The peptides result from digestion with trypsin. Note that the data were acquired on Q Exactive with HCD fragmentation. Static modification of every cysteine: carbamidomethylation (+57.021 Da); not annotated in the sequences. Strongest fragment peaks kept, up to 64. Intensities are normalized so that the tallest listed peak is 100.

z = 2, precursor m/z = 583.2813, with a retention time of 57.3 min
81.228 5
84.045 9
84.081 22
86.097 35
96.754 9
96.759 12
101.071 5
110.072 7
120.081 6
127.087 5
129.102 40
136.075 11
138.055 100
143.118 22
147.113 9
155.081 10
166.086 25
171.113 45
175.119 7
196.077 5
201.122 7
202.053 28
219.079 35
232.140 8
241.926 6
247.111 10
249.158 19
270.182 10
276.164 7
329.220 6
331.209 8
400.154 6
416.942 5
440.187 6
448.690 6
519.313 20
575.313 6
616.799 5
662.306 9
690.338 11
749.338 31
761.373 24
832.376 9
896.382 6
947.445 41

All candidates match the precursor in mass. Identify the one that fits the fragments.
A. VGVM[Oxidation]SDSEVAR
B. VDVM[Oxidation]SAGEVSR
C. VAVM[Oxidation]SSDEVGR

Answer: C
Compare the matched b and y ions: 1 for A, 1 for B and 9 for C.

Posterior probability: 99%
Fragment ions:
b2	171.113
y7	749.338
a2	143.118
b3	270.182
y6	662.306
E-H2O immonium	84.045
y8-CH4SO	832.376
y2	232.140
y3	331.209
y1	175.119
y8	896.382
y8-NH3^2	440.187
y8^2	448.690